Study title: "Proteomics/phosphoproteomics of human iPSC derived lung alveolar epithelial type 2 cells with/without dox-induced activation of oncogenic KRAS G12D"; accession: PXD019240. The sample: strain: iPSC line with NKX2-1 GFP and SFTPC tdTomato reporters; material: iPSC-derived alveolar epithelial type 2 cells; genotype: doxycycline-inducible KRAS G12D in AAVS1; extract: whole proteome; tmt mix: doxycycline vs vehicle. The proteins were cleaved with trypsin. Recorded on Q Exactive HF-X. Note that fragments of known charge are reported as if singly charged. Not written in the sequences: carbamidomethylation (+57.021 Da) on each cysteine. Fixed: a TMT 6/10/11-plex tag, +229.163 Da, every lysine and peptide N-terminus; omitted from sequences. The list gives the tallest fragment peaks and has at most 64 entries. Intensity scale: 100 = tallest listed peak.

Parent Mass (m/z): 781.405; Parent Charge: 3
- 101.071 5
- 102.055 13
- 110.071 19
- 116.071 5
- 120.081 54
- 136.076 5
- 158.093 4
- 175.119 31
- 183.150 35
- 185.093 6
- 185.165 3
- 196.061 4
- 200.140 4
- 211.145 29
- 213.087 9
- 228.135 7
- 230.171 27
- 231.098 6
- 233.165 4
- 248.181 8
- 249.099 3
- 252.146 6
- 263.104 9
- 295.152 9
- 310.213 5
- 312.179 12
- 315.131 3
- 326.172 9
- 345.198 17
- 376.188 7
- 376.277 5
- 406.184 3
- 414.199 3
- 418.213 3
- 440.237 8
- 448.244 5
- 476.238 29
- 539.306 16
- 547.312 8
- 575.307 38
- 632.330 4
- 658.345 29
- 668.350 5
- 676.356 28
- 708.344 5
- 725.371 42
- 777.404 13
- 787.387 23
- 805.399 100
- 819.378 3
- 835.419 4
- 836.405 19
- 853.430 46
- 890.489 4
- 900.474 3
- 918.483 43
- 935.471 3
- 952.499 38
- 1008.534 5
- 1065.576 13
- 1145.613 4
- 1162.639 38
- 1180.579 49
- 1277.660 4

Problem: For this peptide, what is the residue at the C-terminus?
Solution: R, arginine.

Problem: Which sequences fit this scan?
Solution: DMVTELFDPLVQGEVQHR (firm)

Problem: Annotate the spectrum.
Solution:
175.119  y1
312.179  y2
440.237  y3
539.306  y4
668.350  y5
725.371  y6
853.430  y7
952.499  y8
1065.576  y9
1162.639  y10
1277.660  y11
345.198  b1
476.238  b2
575.307  b3
676.356  b4
805.399  b5
918.483  b6
1180.579  b8
158.093  y1-NH3
295.152  y2-NH3
708.344  y6-NH3
835.419  y7-H2O
836.405  y7-NH3
418.213  y7-H2O++
935.471  y8-NH3
1145.613  y10-NH3
658.345  b4-H2O
787.387  b5-H2O
900.474  b6-H2O
448.244  a2
547.312  a3
777.404  a5
890.489  a6
183.150  int(PL-CO)
185.093  int(DP-CO)
200.140  int(VQ-CO)
211.145  int(PL)
213.087  int(DP)
228.135  int(VQ)
231.098  int(TE)
263.104  int(FD)
310.213  int(PLV)
315.131  int(QGE)
326.172  int(DPL)
376.188  int(LFD)
414.199  int(VQGE)
101.071  Imm-Q
102.055  Imm-E
110.071  Imm-H
120.081  Imm-F
230.171  tag ion

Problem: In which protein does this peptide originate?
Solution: EKC/KEOPS complex subunit GON7 (GON7, Q9BXV9), residues 42 to 59.

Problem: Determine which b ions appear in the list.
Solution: b1, b2, b3, b4, b5, b6 and b8.

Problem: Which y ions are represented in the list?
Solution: y1, y2, y3, y4, y5, y6, y7, y8, y9, y10 and y11.

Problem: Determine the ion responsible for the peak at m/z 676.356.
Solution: The peak at m/z 676.356 belongs to b4, i.e. the first 4 residues (DMVT), charge 1+.